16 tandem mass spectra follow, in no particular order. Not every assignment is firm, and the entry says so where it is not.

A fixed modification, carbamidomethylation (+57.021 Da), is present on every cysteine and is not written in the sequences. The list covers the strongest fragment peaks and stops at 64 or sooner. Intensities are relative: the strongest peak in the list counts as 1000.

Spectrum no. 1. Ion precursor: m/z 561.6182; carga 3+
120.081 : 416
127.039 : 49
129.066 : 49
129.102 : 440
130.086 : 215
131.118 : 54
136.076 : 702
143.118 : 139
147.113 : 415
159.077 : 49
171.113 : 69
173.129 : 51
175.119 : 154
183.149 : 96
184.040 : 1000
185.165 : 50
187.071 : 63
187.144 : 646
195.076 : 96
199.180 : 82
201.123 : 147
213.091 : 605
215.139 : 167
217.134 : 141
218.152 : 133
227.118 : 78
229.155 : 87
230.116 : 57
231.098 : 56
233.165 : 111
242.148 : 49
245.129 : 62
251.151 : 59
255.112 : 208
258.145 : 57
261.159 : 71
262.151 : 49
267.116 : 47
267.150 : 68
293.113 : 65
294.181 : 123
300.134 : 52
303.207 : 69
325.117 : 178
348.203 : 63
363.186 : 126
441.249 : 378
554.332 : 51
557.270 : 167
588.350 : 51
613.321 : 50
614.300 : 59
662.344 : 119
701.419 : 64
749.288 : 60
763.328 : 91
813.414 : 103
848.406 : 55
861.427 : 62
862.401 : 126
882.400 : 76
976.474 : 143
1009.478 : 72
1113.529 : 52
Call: NPFPLHYAEHISEK selected as M+1
ID confidence: 95%
Intensity explained: 33%; Taxon: Plasmodium falciparum
Labelled peaks: imm(F) at 120.08, y1-H2O at 129.10, y1-NH3 at 130.09, imm(Y) at 136.08, y1 at 147.11, b2-NH3 at 195.08, y2-H2O at 258.15, internal-PLH at 348.20, y3 at 363.19, y9++ at 557.27, y5 at 613.32, y11++ at 662.34, y7 at 813.41, y8 at 976.47, y9 at 1113.53

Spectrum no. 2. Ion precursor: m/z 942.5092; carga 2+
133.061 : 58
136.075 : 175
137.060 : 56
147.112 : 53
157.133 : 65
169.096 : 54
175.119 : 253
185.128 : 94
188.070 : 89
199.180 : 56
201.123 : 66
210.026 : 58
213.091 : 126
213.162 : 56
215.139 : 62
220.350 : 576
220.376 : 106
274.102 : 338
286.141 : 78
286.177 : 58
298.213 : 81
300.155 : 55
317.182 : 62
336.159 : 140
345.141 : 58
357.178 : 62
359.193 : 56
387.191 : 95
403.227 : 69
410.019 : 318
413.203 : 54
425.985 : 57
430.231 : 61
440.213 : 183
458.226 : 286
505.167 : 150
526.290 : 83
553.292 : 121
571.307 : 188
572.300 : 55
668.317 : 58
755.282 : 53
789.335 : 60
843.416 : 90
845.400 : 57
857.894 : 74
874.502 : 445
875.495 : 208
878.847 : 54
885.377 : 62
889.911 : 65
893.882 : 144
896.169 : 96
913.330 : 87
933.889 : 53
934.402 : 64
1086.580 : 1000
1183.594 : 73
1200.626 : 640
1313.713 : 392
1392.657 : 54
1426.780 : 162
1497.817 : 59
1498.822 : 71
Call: TGDIALLS[Formyl]PNGSLTIIDR
ID confidence: 35%
Labelled peaks: y1 at 175.12, b3 at 274.10, internal-GDI at 286.14, internal-IAL at 298.21, internal-DIA at 300.16, internal-GDIA at 357.18, a4 at 359.19, b4 at 387.19, y3 at 403.23, a5 at 430.23, b5-H2O at 440.21, b5 at 458.23, b6-H2O at 553.29, b6 at 571.31, y8 at 874.50, y11-NH3 at 1183.59, y11 at 1200.63, y12 at 1313.71, y13 at 1426.78, y14 at 1497.82, y14 isotope at 1498.82

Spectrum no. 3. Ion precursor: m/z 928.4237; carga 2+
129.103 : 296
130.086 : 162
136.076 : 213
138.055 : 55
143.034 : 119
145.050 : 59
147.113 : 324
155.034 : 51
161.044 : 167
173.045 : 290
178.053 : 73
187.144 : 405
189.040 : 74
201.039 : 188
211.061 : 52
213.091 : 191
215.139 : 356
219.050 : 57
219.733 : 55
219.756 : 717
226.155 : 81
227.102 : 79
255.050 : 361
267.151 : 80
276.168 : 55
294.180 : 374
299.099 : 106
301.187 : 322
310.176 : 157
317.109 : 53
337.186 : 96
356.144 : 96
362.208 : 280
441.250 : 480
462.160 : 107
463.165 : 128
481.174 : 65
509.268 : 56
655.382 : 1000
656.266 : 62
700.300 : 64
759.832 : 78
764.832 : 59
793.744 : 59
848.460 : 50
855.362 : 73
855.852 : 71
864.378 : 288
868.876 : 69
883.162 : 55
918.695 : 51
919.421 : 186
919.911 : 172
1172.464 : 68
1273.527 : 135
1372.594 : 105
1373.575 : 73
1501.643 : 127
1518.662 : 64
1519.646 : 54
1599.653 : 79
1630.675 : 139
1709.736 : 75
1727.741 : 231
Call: KPEEVTNEEYASFYK with a sodium ion in place of a proton (+21.982 Da) (unlocalised)
ID confidence: 90%
Taxon: Plasmodium falciparum
Labelled peaks: y1-H2O at 129.10, y1-NH3 at 130.09, imm(Y) at 136.08, y1 at 147.11, b2 at 226.16, y2 at 310.18, b3-H2O at 337.19, internal-PEE at 356.14, b12++ at 700.30, b13-H2O++ at 764.83, b14++ at 855.36, y14-NH3++ at 855.85, y14++ at 864.38, precursor-H2O++ at 919.42, precursor-NH3++ at 919.91, y9 at 1172.46, y10 at 1273.53, y11 at 1372.59, y12 at 1501.64, y13 at 1630.68, b14 at 1709.74, y14 at 1727.74

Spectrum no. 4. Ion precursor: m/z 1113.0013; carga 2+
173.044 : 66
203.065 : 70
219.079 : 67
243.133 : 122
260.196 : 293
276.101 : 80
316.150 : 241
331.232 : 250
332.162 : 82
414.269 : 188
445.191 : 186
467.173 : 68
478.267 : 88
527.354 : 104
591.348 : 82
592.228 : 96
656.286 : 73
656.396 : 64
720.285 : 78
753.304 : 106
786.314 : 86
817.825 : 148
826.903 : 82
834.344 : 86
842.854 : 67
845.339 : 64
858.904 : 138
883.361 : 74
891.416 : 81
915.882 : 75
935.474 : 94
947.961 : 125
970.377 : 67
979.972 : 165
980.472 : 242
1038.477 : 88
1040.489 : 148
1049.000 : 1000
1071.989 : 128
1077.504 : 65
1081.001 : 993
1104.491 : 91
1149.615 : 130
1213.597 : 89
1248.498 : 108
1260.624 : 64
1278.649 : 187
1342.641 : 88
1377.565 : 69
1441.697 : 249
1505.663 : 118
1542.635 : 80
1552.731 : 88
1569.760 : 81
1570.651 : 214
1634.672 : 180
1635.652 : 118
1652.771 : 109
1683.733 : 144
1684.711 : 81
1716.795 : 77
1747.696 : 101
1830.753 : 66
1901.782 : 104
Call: SDLEM[Oxidation]QYETLQEELMALK with a potassium ion in place of a proton (+37.956 Da); the site is not settled
ID confidence: 30%
Lower-ranked matches: SDLEMQYETLQEELM[Oxidation]ALK with a potassium ion in place of a proton (+37.956 Da); the site is not settled (confidence 10%)
Labelled peaks, assuming the first: b2 at 203.07, y2 at 260.20, b3 at 316.15, y3 at 331.23, b4 at 445.19, b5 at 592.23, b6-CH4SO at 656.29, b6 at 720.29, y11 at 1342.64, y14-CH4SO at 1716.80, b15-CH4SO at 1830.75, b16-CH4SO at 1901.78

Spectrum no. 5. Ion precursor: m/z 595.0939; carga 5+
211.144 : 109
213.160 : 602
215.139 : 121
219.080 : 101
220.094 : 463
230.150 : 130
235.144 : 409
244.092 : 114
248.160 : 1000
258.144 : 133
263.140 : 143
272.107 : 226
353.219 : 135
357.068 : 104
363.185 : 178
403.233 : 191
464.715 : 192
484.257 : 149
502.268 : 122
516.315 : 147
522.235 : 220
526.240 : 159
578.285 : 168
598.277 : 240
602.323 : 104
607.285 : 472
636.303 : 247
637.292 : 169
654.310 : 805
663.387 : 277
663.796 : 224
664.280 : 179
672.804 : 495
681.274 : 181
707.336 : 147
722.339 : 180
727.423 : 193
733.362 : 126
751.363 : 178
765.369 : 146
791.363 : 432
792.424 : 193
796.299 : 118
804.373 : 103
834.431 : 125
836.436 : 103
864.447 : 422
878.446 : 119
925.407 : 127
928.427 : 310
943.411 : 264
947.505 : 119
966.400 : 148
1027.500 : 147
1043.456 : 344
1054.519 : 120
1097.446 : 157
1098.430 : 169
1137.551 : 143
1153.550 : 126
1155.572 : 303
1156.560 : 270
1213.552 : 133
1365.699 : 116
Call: VIMSAPPKDDTPIYVMGIN[Deamidated]HHQYDTK
ID confidence: 99%
Intensity explained: 59%; Taxon: Plasmodium falciparum
Labelled peaks: internal-PI at 211.14, b2 at 213.16, internal-MS at 219.08, y2-H2O at 230.15, internal-YV-CO at 235.14, y2 at 248.16, internal-YV at 263.14, y3 at 363.19, y7++ at 464.72, b5-H2O at 484.26, b5 at 502.27, y8++ at 522.24, b11++ at 578.29, y10-H2O++ at 598.28, y10++ at 607.29, y5-H2O at 636.30, y5-NH3 at 637.29, y5 at 654.31, y11-H2O++ at 663.80, y11-NH3++ at 664.28, y11++ at 672.80, y12++ at 722.34, y6 at 791.36, y7 at 928.43, y8 at 1043.46, b10 at 1054.52, b11-H2O at 1137.55, b11 at 1155.57, y10 at 1213.55, b13 at 1365.70

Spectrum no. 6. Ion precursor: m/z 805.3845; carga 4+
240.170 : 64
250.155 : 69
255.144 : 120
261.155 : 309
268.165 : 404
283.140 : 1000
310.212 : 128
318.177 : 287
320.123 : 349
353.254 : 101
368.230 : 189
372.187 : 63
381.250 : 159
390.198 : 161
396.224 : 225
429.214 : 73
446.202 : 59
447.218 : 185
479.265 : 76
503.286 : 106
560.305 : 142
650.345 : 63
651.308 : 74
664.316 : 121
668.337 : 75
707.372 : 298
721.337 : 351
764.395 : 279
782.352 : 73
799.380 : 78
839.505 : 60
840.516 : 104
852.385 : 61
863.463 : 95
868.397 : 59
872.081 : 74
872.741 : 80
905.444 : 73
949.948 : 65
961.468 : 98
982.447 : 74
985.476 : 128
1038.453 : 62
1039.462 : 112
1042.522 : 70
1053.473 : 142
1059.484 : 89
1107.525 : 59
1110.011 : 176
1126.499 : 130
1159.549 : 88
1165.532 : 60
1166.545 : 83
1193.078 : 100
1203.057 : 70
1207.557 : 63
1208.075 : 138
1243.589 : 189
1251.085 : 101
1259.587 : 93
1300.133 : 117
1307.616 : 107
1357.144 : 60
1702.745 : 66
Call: LDNAVDWENLSSNVKGYLEKVDSTIENK + a calcium ion in place of two protons (+37.947 Da) (site open)
ID confidence: 40%
Labelled peaks: y2 at 261.16, y3-H2O at 372.19, y3 at 390.20, y4 at 503.29, y8 at 905.44, b9-H2O at 1039.46, y21++ at 1203.06

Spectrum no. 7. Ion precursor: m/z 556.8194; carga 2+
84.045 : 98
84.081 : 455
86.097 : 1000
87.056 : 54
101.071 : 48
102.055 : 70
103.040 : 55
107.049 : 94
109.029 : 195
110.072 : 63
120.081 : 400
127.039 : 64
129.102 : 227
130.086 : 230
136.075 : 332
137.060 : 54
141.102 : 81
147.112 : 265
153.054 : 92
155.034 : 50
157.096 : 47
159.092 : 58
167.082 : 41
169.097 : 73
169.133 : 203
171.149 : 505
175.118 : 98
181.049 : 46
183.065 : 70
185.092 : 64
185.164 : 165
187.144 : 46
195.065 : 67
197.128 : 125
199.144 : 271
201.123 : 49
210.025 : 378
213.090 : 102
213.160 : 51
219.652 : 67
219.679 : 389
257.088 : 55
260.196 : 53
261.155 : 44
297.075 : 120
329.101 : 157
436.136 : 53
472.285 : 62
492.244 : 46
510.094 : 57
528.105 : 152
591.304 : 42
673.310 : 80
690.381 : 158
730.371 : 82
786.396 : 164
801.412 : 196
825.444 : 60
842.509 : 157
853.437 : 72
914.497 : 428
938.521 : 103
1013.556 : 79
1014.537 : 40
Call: VVLALGDYLK, carrying a sodium ion in place of a proton (+21.982 Da) at an undetermined site
ID confidence: 90%
Taxon: Plasmodium falciparum
Labelled peaks: imm(K-NH3) at 84.08, imm(L/I) at 86.10, y1-H2O at 129.10, y1-NH3 at 130.09, imm(Y) at 136.08, y1 at 147.11, a2 at 171.15, b2 at 199.14, y2 at 260.20, b7 at 690.38, y6 at 730.37, y7 at 801.41, a8 at 825.44, b8 at 853.44, y8 at 914.50, y9 at 1013.56

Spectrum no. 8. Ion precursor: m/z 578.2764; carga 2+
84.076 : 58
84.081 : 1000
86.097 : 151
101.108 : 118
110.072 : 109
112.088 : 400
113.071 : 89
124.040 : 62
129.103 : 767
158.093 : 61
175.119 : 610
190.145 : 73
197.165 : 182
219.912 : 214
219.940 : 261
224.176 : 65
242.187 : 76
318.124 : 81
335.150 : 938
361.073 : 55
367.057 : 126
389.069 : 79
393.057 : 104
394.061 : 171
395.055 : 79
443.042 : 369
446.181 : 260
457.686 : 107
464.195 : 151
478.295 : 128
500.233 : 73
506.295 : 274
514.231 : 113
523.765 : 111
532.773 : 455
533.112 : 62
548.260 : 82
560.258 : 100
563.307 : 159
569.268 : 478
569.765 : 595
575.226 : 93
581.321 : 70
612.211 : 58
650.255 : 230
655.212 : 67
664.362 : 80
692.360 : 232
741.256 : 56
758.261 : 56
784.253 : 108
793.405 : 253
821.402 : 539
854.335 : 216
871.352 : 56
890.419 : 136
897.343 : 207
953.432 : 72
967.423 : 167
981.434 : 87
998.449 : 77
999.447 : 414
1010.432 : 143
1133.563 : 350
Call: KLLEGEECR + a sodium ion in place of a proton (+21.982 Da) (site open)
ID confidence: 90%
Labelled peaks: imm(K-NH3) at 84.08, imm(L/I) at 86.10, a1 at 101.11, imm(R-NH3) at 112.09, y1-NH3 at 158.09, y1 at 175.12, b2-H2O at 224.18, b2 at 242.19, y2-NH3 at 318.12, y2 at 335.15, y3-H2O at 446.18, y7++ at 457.69, y3 at 464.20, b4 at 506.30, y8++ at 514.23, precursor-H2O++ at 569.27, precursor-NH3++ at 569.77, y4-H2O at 575.23, y5 at 650.26, a6 at 664.36, b6 at 692.36, y6-NH3 at 784.25, a7 at 793.41, b7 at 821.40, y7-NH3 at 897.34, b8 at 981.43, y8-NH3 at 1010.43

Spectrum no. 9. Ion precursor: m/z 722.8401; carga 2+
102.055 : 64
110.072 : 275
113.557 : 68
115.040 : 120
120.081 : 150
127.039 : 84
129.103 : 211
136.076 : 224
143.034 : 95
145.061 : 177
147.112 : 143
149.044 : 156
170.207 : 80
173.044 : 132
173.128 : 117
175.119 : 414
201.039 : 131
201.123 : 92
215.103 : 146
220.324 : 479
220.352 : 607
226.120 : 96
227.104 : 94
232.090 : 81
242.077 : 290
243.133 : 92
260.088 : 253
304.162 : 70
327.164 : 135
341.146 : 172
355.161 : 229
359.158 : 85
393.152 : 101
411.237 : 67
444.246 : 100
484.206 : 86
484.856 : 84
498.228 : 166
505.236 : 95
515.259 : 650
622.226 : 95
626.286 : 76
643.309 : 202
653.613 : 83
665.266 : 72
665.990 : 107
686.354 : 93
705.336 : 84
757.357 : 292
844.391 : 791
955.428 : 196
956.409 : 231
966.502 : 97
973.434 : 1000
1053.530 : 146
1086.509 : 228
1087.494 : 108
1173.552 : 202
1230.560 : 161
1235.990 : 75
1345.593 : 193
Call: VN[Deamidated]GSIESNQPNER
ID confidence: 99%
Intensity explained: 56%; Taxon: Plasmodium falciparum
Labelled peaks: imm(E) at 102.06, internal-GS at 145.06, internal-SI-CO at 173.13, y1 at 175.12, internal-SI at 201.12, b2 at 215.10, internal-QP at 226.12, internal-N[Deamidated]GS-H2O at 242.08, internal-IE at 243.13, internal-N[Deamidated]GS at 260.09, y2 at 304.16, b4-H2O at 341.15, b4 at 359.16, y4-NH3 at 498.23, y4 at 515.26, y5-NH3 at 626.29, y5 at 643.31, y6 at 757.36, y7 at 844.39, y8-H2O at 955.43, y8-NH3 at 956.41, y8 at 973.43, y9 at 1086.51, y10 at 1173.55, y11 at 1230.56, y12 at 1345.59

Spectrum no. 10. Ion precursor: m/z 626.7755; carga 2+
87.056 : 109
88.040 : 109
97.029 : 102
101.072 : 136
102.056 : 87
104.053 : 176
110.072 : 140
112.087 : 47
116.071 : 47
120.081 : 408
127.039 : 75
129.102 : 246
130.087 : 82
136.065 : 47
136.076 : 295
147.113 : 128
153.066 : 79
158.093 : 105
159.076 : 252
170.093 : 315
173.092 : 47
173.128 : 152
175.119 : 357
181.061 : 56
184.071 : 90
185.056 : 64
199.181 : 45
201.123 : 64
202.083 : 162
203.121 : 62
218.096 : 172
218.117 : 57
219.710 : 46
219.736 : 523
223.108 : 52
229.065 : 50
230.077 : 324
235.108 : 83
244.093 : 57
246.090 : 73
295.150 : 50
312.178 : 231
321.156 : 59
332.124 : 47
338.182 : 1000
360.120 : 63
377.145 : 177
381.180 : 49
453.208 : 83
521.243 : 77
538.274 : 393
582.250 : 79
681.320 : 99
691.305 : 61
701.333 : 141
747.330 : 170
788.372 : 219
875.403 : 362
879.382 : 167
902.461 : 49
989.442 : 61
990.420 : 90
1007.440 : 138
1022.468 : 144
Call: NDFSSYPEHR selected as M+1
ID confidence: 99%
Intensity explained: 42%; Taxon: Plasmodium falciparum
Labelled peaks: a1 at 87.06, imm(D) at 88.04, imm(E) at 102.06, imm(H) at 110.07, imm(R-NH3) at 112.09, imm(F) at 120.08, imm(Y) at 136.08, y1-NH3 at 158.09, y1 at 175.12, a2 at 202.08, b2 at 230.08, y2-NH3 at 295.15, y2 at 312.18, b3-NH3 at 360.12, b3 at 377.15, y4-NH3 at 521.24, y4 at 538.27, y5 at 701.33, y6 at 788.37, y7 at 875.40, y8 at 1022.47

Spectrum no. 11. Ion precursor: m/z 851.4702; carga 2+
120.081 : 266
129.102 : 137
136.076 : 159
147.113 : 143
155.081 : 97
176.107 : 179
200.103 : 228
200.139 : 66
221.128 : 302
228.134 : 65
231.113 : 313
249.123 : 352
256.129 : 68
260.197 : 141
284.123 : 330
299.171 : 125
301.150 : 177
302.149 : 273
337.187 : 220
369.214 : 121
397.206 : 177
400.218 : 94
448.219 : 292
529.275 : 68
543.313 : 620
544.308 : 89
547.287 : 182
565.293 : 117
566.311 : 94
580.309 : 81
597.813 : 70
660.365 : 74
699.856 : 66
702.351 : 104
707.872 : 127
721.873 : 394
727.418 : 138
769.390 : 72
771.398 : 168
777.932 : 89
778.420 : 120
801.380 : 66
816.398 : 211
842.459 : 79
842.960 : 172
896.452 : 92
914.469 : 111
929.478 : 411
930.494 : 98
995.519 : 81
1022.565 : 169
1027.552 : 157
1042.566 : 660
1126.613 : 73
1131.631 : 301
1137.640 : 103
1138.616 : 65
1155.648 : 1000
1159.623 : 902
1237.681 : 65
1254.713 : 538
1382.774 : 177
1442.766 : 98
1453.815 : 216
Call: no reliable match

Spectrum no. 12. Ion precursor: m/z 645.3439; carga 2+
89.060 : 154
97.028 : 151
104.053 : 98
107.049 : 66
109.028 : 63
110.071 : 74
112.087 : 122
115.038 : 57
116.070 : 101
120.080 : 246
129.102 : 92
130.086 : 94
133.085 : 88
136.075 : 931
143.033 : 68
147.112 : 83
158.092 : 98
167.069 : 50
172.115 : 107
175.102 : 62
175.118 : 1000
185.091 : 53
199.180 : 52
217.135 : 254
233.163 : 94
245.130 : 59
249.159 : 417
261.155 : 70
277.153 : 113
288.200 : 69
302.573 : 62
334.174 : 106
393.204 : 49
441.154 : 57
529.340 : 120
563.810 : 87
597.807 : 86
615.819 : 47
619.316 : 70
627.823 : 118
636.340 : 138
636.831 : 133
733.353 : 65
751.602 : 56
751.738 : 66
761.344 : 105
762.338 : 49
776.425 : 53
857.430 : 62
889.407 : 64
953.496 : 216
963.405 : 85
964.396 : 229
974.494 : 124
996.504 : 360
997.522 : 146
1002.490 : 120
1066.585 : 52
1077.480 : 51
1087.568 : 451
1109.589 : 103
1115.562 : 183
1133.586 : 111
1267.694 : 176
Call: YLGYLEQLLR with a sodium ion in place of a proton (+21.982 Da) (unlocalised)
ID confidence: 90%
Taxon: Bos taurus
Labelled peaks: imm(R-NH3) at 112.09, imm(Y) at 136.08, y1-NH3 at 158.09, y1 at 175.12, a2 at 249.16, b2 at 277.15, y2 at 288.20, b3 at 334.17, y4 at 529.34, y9++ at 563.81, precursor-H2O++ at 636.34, precursor-NH3++ at 636.83, a6 at 733.35, b6 at 761.34, y6-NH3 at 776.43, b7 at 889.41, a8 at 974.49, y8-NH3 at 996.50, b8 at 1002.49, a9 at 1087.57, y9-NH3 at 1109.59, b9 at 1115.56

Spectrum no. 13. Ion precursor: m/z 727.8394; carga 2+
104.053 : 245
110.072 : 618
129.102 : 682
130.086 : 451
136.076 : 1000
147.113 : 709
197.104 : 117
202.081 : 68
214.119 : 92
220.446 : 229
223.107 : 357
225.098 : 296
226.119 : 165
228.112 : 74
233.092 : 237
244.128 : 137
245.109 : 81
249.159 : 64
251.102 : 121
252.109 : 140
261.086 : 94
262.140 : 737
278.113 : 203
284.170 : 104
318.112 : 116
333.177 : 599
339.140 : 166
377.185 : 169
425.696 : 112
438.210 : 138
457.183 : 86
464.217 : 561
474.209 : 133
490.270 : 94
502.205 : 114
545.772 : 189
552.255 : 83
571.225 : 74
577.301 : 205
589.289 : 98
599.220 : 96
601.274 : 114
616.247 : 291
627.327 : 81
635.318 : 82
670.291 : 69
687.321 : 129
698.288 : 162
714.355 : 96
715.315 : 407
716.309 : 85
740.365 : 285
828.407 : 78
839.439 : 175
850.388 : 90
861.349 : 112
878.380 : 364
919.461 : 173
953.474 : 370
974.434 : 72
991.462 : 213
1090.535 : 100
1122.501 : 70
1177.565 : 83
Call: YNSHNVYIMADK
ID confidence: 99%
Intensity explained: 80%; Taxon: Aequorea victoria
Labelled peaks: imm(M) at 104.05, imm(H) at 110.07, y1-H2O at 129.10, y1-NH3 at 130.09, imm(Y) at 136.08, y1 at 147.11, internal-SH-CO at 197.10, internal-NS at 202.08, internal-NV at 214.12, internal-SH at 225.10, y2-H2O at 244.13, internal-HN at 252.11, b2-NH3 at 261.09, y2 at 262.14, b2 at 278.11, internal-MAD at 318.11, y3 at 333.18, internal-NSH at 339.14, internal-SHNV at 438.21, y4 at 464.22, a4 at 474.21, internal-NVYI at 490.27, b4 at 502.21, y9++ at 545.77, y5 at 577.30, y10++ at 589.29, b5-NH3 at 599.22, b5 at 616.25, a6 at 687.32, b6-NH3 at 698.29, b6 at 715.32, y6 at 740.37, y7 at 839.44, a7 at 850.39, b7-NH3 at 861.35, b7 at 878.38, y8 at 953.47, b8-NH3 at 974.43, b8 at 991.46, y9 at 1090.54, b9 at 1122.50, y10 at 1177.57

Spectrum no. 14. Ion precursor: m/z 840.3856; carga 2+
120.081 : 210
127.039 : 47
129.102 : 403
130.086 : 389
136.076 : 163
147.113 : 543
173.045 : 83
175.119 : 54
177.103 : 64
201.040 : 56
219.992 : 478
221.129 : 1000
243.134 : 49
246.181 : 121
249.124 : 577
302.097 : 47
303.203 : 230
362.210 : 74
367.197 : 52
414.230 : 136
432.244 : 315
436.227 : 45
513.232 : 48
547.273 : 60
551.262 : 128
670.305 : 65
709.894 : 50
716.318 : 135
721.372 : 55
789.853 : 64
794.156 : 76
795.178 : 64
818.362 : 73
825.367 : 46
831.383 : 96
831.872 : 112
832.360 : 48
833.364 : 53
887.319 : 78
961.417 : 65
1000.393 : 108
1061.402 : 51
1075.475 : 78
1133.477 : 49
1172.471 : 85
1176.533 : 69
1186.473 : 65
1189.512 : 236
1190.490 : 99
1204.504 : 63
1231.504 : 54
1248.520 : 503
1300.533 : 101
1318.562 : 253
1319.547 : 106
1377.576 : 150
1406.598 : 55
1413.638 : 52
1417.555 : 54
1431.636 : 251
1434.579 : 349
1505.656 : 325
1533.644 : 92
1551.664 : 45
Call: no peptide assigned

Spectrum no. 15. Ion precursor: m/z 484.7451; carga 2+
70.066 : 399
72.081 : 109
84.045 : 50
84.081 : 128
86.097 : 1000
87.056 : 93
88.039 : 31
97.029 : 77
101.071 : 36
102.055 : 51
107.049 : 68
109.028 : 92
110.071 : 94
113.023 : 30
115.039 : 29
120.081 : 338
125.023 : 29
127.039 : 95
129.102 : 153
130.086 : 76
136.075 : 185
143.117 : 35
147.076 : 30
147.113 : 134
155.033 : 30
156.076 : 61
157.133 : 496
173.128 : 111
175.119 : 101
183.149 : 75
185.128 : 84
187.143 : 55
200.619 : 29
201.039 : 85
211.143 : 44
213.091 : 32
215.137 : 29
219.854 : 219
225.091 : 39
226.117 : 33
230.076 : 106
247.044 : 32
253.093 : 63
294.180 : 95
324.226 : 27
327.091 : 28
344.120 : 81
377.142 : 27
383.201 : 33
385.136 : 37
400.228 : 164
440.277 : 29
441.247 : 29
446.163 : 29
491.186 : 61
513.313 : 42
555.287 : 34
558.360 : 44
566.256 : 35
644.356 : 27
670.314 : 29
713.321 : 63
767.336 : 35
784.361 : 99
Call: ALNDNFFK
ID confidence: 90%
Intensity explained: 49%; Taxon: Plasmodium falciparum
Labelled peaks: imm(K-NH3) at 84.08, imm(L/I) at 86.10, imm(N) at 87.06, imm(D) at 88.04, imm(F) at 120.08, y1-H2O at 129.10, y1-NH3 at 130.09, y1 at 147.11, a2 at 157.13, b2 at 185.13, y2 at 294.18, internal-NDN at 344.12, internal-DNF at 377.14, y3 at 441.25, internal-NDNF at 491.19, y4 at 555.29, y5 at 670.31, y6-NH3 at 767.34, y6 at 784.36

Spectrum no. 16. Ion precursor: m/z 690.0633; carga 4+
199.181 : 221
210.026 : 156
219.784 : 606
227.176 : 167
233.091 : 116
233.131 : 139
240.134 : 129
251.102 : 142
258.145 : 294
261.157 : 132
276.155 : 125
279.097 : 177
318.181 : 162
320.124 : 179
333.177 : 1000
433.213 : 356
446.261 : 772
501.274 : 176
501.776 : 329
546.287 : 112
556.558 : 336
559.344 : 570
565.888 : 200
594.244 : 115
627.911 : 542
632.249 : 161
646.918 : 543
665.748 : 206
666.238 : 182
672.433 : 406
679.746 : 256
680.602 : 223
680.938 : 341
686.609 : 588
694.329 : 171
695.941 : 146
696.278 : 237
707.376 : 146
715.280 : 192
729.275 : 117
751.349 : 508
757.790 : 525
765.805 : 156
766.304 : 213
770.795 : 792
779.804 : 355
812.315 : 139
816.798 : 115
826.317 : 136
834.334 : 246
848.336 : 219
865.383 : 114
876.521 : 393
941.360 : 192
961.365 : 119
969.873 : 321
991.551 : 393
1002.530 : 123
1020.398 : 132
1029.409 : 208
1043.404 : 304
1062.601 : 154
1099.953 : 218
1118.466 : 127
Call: YDSVHGQFPCEVTHADGFLLIGEK and a calcium ion in place of two protons (+37.947 Da), position not fixed by the fragments
ID confidence: 90%
Taxon: Plasmodium falciparum
Labelled peaks: internal-LL-CO at 199.18, internal-LL at 227.18, a2 at 251.10, y2-H2O at 258.15, y2 at 276.16, b2 at 279.10, internal-GFL at 318.18, internal-DGF at 320.12, y3 at 333.18, y4 at 446.26, y5 at 559.34, b14+++ at 565.89, b16+++ at 627.91, b17+++ at 646.92, y6 at 672.43, b11++ at 679.75, b18+++ at 695.94, b18+++ isotope at 696.28, b12++ at 729.28, b13-H2O++ at 770.80, b13++ at 779.80, b14++ at 848.34, y23+++ at 865.38, y8 at 876.52, b16++ at 941.36, b17-NH3++ at 961.37, b17++ at 969.87, y9 at 991.55, b18++ at 1043.40, y10 at 1062.60, b19++ at 1099.95

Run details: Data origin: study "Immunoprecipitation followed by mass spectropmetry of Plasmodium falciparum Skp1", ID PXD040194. Derived from Plasmodium falciparum 3D7. The study characterises Cullin-RING E3 ubiquitin ligases of the malaria parasite Plasmodium falciparum. Enzyme used for proteolysis: trypsin. For these measurements the instrument was Q Exactive HF and fragmentation was done by HCD.